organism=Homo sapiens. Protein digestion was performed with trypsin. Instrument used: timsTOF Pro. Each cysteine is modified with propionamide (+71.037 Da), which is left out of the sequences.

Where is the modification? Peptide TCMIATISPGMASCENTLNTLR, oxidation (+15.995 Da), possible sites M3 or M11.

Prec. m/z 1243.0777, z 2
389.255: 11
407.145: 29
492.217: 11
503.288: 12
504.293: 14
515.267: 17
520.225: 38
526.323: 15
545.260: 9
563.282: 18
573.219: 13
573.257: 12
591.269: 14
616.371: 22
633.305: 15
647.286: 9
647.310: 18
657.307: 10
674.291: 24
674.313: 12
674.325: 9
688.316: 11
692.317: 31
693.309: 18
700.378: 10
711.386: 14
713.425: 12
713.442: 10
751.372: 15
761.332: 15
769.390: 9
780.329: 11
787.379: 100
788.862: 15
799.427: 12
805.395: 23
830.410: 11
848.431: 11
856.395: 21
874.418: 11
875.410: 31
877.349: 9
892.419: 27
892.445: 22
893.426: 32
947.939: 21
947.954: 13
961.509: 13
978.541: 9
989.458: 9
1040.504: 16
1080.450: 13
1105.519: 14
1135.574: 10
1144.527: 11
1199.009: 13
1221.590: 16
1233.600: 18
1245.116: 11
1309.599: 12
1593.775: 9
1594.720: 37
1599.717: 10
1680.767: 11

Looking at b3 at 407.145, b4 at 520.225 and b6 at 692.317, the match is with M11, not with M3. TCMIATISPGM[Oxidation]ASCENTLNTLR, modified at M11.

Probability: 0.99
What each peak is: b7-H2O (787.38), b4 (520.23), b6 (692.32), b3 (407.15), b8 (892.42), b6-H2O (674.29), b7 (805.40), y5 (616.37), y10 (1221.59), y14-NH3++ (788.86), b5 (591.27), y20++ (1105.52), y17++ (947.95), y4 (503.29), b5-H2O (573.26), b8-H2O (874.42), y15 (1680.77), y3 (389.26)